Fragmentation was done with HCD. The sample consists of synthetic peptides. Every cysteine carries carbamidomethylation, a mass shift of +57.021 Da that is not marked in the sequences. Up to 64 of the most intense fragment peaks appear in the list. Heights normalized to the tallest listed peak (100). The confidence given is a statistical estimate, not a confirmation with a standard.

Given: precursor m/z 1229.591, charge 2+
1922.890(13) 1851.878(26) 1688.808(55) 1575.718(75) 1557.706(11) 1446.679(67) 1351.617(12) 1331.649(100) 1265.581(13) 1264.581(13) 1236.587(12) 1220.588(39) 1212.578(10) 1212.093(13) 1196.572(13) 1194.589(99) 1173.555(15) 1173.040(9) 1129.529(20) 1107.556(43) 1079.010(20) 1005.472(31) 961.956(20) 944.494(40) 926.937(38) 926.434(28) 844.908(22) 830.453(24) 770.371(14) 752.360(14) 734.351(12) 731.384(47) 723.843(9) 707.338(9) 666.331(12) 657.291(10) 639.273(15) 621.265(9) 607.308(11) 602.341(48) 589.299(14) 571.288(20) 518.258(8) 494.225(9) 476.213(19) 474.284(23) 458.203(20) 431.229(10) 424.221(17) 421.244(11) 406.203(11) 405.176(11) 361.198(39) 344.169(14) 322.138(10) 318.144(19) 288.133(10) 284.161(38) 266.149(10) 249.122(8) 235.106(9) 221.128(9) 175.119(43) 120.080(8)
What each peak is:
175.119,y1
361.198,y2
474.284,y3
602.341,y4
731.384,y5
830.453,y6
944.494,y7
1107.556,y8
1194.589,y9
1331.649,y10
666.331,y10²⁺
1446.679,y11
723.843,y11²⁺
1575.718,y12
1688.808,y13
844.908,y13²⁺
1851.878,y14
926.434,y14²⁺
1922.890,y15
961.956,y15²⁺
1005.472,y16²⁺
1079.010,y17²⁺
1129.529,y18²⁺
1173.040,y19²⁺
607.308,b6
770.371,b7
1264.581,b11
1351.617,b12
344.169,y2-NH3
1557.706,y12-H2O
284.161,b3-H2O
431.229,b4-H2O
518.258,b5-H2O
589.299,b6-H2O
752.360,b7-H2O
1236.587,a11
1220.588,precursor-H2O²⁺
221.128,internal TF-CO
235.106,internal FS
249.122,internal TF
322.138,internal SAY
120.080,imm F
926.937,y14²⁺ M+1
1265.581,b11 M+1
Sequences that fit: {"LSTFSAYLEDHSYNVEQIWR": "confident, 99%"}
Monoisotopic mass: 2457.1601 Da; Share of listed intensity explained: 82%; Bond coverage: 19 of 19